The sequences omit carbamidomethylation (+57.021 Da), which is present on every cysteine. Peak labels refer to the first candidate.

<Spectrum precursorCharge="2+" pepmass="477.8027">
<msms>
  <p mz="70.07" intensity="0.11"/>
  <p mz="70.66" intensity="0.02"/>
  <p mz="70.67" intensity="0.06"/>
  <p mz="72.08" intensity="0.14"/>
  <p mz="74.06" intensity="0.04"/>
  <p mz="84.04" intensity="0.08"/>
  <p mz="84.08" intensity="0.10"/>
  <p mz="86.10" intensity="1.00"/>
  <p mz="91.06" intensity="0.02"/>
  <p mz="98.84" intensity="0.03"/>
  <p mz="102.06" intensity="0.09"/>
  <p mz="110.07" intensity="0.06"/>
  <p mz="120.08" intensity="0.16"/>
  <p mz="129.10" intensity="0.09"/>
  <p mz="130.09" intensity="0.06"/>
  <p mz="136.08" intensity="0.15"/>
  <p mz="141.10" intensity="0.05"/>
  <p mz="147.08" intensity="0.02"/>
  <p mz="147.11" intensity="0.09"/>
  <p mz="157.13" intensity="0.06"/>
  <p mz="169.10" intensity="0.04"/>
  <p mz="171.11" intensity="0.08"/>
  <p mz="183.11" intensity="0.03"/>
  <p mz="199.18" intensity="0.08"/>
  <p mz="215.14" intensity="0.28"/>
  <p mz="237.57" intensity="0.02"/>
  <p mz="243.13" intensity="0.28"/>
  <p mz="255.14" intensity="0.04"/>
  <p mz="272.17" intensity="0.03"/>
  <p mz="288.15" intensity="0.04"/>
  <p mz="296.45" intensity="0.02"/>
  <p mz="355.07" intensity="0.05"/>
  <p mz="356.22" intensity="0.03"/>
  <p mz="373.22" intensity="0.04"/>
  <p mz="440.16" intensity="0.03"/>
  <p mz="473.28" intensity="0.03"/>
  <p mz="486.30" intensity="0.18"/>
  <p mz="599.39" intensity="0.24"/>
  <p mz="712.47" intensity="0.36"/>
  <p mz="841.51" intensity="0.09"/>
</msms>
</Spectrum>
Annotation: 272.17 is y2 +PR, 373.22 is y3 +T, 486.30 is y4 +L, 599.39 is y5 +I, 712.47 is y6 +I, 841.51 is y7 +E, 243.13 is b2 +IE, 356.22 is b3 +I, 255.14 is y2-NH3, 215.14 is a2, 70.07 is imm(P), 74.06 is imm(T), 84.04 is imm(E-H2O), 86.10 is imm(L/I), 102.06 is imm(E)
Possible peptides:
* IEIILTPR [very strong]
Modifications: none; Chemical formula: C44H79N11O12; Calculated monoisotopic mass: 953.5910 Da; Matched intensity: 65%; Cleavages seen: 6 of 7; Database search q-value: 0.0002; Observed mass: 953.591 Da

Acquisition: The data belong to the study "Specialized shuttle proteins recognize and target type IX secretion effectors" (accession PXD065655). The origin of the sample is Flavobacterium johnsoniae. Sample details: strain: CJ1827 (streptomycin-resistant derivative of ATCC 17061); material: cell lysate; medium: Casitone Yeast Extract (CYE); extract: anti-GFP co-immunoprecipitation after DSSO cross-linking. The proteins underwent trypsin digestion. The instrument in this experiment was Q Exactive Plus. These are deconvoluted peaks, so an ion of higher charge, the precursor included, can appear at its 1+ m/z.